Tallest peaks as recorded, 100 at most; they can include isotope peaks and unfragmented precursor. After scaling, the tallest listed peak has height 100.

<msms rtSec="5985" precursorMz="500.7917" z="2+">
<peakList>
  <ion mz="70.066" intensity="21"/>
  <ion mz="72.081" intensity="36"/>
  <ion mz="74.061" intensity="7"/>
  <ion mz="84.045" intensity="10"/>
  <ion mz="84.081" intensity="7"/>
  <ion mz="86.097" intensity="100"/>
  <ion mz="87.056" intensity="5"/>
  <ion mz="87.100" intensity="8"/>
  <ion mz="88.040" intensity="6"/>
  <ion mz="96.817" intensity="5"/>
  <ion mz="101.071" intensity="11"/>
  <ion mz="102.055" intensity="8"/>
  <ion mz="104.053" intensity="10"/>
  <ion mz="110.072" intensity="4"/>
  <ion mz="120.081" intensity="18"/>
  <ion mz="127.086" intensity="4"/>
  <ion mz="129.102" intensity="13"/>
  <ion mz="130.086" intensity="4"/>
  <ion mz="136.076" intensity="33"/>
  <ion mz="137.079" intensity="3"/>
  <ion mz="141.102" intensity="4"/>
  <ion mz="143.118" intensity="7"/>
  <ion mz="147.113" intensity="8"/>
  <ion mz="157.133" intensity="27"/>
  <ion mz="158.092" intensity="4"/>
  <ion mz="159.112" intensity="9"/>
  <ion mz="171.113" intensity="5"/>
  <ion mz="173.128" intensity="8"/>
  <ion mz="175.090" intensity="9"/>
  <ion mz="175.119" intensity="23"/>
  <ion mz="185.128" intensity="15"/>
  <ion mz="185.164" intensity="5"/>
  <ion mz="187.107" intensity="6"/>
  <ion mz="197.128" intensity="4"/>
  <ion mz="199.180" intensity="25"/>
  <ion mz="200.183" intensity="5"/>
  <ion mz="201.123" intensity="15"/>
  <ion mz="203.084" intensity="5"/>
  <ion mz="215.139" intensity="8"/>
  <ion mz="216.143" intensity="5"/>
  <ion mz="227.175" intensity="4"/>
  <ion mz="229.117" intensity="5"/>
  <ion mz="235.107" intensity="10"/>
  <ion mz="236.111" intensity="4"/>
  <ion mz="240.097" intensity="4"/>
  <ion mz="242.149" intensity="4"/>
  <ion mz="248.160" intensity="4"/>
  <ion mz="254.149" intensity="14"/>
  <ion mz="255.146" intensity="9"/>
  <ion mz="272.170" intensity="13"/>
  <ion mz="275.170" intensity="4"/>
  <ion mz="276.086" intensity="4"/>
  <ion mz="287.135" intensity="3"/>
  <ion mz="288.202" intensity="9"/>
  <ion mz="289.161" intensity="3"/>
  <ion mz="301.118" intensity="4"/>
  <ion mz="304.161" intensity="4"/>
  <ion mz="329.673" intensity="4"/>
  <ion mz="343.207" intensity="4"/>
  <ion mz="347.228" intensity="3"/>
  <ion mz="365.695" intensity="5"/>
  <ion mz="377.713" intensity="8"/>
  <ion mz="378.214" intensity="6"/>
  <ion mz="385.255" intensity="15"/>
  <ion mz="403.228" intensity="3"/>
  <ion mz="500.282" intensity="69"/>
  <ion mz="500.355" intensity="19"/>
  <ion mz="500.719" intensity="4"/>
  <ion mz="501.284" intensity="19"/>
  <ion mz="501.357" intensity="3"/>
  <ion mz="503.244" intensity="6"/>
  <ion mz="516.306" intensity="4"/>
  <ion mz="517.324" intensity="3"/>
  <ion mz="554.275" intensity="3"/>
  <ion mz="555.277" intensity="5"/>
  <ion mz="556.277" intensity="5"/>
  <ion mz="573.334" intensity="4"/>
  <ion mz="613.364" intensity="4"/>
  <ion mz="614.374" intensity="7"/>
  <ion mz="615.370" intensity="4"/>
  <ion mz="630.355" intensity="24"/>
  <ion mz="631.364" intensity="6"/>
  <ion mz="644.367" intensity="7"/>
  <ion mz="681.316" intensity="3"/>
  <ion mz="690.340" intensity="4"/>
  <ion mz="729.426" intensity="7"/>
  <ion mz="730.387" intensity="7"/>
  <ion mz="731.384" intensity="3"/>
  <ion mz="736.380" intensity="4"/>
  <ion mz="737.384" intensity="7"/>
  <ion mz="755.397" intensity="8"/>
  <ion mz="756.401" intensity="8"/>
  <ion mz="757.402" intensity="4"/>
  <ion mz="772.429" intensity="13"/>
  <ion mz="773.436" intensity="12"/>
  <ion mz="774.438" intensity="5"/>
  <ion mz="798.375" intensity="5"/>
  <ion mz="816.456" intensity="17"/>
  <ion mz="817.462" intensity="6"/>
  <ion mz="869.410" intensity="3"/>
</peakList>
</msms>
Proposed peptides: {"ALSVGTLSPR": "98%"}
Modifications: none
Peptide ends: one end was not made by the enzyme
Labelled peaks: imm. P = 70.07; imm. V = 72.08; imm. T = 74.06; imm. L/I = 86.10; imm. L/I M+1 = 87.10; a2 = 157.13; y1-NH3 = 158.09; y1 = 175.12; b2 = 185.13; b3-H2O = 254.15; y2-NH3 = 255.15; y2 = 272.17; y5 = 573.33; y6 = 630.36; y6 M+1 = 631.36; y8 = 816.46; y8 M+1 = 817.46

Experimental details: The proteins were cleaved with trypsin. Fragmentation was carried out by HCD, with Q Exactive as the instrument.